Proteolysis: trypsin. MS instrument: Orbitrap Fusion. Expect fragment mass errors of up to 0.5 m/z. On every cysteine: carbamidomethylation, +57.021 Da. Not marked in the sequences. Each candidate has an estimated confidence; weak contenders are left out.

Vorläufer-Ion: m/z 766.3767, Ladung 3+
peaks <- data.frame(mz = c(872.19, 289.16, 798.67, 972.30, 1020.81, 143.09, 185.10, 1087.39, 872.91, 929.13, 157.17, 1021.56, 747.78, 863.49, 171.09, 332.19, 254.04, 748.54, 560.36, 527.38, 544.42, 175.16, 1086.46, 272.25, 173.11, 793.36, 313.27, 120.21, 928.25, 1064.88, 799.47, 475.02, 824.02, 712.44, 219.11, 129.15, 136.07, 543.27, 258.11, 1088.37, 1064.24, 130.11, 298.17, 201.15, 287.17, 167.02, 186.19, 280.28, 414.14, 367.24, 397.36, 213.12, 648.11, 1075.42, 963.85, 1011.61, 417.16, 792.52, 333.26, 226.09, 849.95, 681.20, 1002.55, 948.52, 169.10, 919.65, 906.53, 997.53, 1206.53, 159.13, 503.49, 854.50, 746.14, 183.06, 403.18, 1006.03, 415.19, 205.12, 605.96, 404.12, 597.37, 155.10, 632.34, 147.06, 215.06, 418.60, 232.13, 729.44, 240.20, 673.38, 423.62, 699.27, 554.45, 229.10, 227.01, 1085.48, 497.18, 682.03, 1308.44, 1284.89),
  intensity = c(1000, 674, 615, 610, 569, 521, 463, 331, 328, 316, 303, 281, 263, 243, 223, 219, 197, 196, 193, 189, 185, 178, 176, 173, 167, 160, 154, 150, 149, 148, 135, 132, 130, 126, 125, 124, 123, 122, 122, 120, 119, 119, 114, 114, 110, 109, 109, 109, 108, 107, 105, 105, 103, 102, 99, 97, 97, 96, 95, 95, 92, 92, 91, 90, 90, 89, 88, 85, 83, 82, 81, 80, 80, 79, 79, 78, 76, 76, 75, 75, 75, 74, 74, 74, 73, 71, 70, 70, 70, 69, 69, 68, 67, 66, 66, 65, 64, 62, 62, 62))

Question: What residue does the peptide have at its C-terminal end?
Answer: Arginine, R.

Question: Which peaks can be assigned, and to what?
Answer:
175.16	y1 +R
289.16	y2 +N
560.36	y4 +RD
423.62	y7^2+ +GND
648.11	y11^2+
712.44	y12^2+ +E
798.67	y14^2+ +TA
872.19	y15^2+ +F
972.30	y17^2+ +SI
1020.81	y18^2+ +P
1064.24	y19^2+ +S
171.09	b2 +GL
258.11	b3 +S
632.34	b12^2+
157.17	y1-H2O
543.27	y4-NH3
240.20	b3-H2O
746.14	b15-H2O^2+
143.09	a2
747.78	y13^2+ or y20^3+
120.21	immonium F

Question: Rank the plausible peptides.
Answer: GLSPSIFTAELFSTGNDRDNR
Posterior probability: 0.99

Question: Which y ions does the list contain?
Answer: y1, y2, y4, y7, y11, y12, y14, y15, y17, y18 and y19.

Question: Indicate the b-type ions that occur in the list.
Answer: b2, b3 and b12.